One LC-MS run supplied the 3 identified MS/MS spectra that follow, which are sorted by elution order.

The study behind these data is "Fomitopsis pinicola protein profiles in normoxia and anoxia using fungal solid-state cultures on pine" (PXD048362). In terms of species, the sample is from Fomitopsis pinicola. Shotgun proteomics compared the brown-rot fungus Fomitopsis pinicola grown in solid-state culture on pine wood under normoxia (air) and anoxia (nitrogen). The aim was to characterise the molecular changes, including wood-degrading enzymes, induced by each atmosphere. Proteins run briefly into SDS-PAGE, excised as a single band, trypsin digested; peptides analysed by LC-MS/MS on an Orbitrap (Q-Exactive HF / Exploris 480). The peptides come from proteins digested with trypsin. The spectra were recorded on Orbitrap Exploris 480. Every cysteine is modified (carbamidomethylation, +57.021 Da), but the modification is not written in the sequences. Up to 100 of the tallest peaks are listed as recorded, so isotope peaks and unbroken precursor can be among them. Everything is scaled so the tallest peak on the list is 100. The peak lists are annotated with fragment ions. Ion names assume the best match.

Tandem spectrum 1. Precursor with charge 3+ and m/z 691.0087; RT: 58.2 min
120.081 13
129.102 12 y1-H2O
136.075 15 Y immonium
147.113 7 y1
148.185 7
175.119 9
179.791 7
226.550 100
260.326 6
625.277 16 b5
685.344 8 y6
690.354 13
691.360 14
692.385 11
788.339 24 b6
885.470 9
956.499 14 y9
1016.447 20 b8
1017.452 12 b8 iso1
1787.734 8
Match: HLCDVYLDVATVCVHAAK
P(correct): 90%
Source protein: Piwi domain-containing protein (FOMPIDRAFT_1026619, S8DHV9) | Protein positions: 652-669

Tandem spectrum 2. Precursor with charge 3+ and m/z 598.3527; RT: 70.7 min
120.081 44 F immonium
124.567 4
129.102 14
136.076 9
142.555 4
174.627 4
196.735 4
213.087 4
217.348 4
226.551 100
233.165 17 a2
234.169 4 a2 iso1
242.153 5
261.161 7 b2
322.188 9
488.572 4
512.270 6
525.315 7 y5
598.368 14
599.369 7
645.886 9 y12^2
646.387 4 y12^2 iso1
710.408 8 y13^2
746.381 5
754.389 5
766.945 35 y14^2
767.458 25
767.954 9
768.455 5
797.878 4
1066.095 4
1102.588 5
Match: FLLETRPGQILPVGPR
P(correct): 90%

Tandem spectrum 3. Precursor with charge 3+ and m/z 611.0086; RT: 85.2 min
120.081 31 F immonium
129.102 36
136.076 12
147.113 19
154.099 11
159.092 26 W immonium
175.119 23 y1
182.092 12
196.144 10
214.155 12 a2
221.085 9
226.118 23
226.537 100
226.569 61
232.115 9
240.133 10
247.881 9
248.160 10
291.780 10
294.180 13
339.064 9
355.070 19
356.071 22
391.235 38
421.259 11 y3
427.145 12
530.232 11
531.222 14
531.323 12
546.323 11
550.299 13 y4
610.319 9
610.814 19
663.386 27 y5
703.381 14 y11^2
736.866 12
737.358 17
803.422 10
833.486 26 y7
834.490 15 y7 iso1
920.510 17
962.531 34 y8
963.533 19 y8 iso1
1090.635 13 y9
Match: QLAIWEKEGLLEFVR
P(correct): 99%
Source protein: TauD/TfdA-like domain-containing protein (FOMPIDRAFT_1059637, S8FU14) | Protein positions: 379-393